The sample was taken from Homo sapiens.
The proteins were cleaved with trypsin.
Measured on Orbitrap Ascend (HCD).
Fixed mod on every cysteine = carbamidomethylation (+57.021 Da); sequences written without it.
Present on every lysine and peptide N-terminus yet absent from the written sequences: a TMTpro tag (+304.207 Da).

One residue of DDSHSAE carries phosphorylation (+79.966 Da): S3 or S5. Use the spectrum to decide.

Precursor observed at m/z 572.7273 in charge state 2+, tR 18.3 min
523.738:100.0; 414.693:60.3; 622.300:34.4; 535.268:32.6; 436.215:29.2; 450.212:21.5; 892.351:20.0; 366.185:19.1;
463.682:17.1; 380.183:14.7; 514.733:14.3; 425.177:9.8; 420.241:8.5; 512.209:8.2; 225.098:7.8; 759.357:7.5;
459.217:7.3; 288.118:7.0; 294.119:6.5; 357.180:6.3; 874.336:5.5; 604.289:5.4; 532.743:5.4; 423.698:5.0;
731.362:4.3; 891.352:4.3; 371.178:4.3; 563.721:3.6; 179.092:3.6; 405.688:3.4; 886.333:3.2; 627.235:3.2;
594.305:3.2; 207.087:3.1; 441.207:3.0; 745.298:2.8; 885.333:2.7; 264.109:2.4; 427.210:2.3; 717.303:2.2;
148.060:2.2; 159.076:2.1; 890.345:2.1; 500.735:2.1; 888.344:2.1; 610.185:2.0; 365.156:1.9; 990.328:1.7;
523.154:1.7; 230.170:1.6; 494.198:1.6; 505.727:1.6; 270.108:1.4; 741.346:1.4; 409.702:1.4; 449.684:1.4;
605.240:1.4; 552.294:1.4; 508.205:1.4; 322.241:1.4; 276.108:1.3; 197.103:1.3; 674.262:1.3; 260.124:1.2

Site assignment: S5 (DDSHS[Phospho]AE). b(4)^2 at 380.183, b(3) at 622.300 and b(4) at 759.357 can be explained by S5 but not by S3.

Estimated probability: 99%
Ion assignments:
523.738 → parent-H3PO4^2
414.693 → b(5)-H3PO4^2
622.300 → b(3)
535.268 → b(2)
450.212 → b(6)-H3PO4^2
463.682 → b(5)^2
380.183 → b(4)^2
425.177 → y(4)-H3PO4
420.241 → b(1)
512.209 → y(5)-H3PO4
225.098 → int SH
759.357 → b(4)
288.118 → y(3)-H3PO4
604.289 → b(3)-H2O
731.362 → a(4)
371.178 → b(4)-H2O^2
563.721 → parent-H2O^2
627.235 → y(6)-H3PO4
594.305 → a(3)
207.087 → int SH-H2O
148.060 → y(1)
610.185 → y(5)
523.154 → y(4)
741.346 → b(4)-H2O
197.103 → int SH-CO